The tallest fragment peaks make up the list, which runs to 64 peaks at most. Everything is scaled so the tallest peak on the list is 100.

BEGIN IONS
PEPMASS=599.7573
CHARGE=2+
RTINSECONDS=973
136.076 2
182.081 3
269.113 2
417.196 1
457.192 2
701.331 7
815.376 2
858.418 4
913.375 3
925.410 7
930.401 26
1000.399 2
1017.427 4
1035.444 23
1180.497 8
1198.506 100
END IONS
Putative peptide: GSERRDNDSY
Confidence: confident
Other contenders: none close
Modified residues: none; Formula: C46H71N17O21; Precursor mass error: -0.8 ppm; Bond coverage: 5 of 9; Organism: Homo sapiens; Measured neutral mass: 1197.500 Da; Order taken from the database: G1-E3, R4-D6
What each peak is: 136.08 imm(Y), 182.08 y1, 269.11 y2, 457.19 b8-NH3^2+, 701.33 b6, 815.38 b7, 913.38 b8-NH3, 925.41 y7, 930.40 b8, 1000.40 b9-NH3, 1017.43 b9, 1198.51 precursor

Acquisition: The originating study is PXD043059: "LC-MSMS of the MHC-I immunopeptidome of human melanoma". Source species: Homo sapiens. Conditions of this sample: extract: MHC class I immunoprecipitated peptides. Was there a digestion step? No, the peptides were measured without protease treatment. Instrument | orbitrap.